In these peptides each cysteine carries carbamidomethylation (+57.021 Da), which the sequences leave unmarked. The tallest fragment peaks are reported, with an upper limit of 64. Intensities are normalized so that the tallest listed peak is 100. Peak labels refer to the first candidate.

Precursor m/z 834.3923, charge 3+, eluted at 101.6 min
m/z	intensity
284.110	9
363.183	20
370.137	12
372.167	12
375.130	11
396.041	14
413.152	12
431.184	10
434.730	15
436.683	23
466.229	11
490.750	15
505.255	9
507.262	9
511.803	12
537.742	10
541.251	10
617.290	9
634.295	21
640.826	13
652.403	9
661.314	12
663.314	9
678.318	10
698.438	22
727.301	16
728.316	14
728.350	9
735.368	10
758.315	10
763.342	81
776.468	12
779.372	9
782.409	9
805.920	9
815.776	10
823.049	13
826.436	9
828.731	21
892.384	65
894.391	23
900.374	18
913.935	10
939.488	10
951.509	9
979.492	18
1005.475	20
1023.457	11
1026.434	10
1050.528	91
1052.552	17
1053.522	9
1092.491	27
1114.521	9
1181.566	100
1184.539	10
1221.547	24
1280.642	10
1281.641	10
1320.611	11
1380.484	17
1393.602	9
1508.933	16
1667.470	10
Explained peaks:
mz,ion
363.183,y3
505.255,y5
634.295,y6
763.342,y7
892.384,y8
1005.475,y9
1092.491,y10
1221.547,y11
1320.611,y12
979.492,b8
1050.528,b9
1181.566,b10
1280.642,b11
640.826,b11^2
617.290,y6-NH3
537.742,y10-H2O^2
1023.457,y18-NH3^2
828.731,precursor-NH3^3
541.251,int QHFQ
1281.641,b11 13C
Proposed sequence: (pyro)-QTLIQHFQAMVESLEEEAASEK
Estimated confidence: 99%
Competing matches: -
Mods: cyclisation to pyroglutamate on the N-terminus
Formula: C108H169N27O39S
Theoretical neutral mass: 2500.1792 Da
Explained intensity: 52%
Cleavages seen: 11 of 21
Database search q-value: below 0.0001
Precursor neutral mass: 2500.155 Da
Stretches of unproven order: Q1-Q8, S20-K22

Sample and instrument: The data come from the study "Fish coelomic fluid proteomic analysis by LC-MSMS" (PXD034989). Enzyme: trypsin. Spectra were acquired on timsTOF Pro.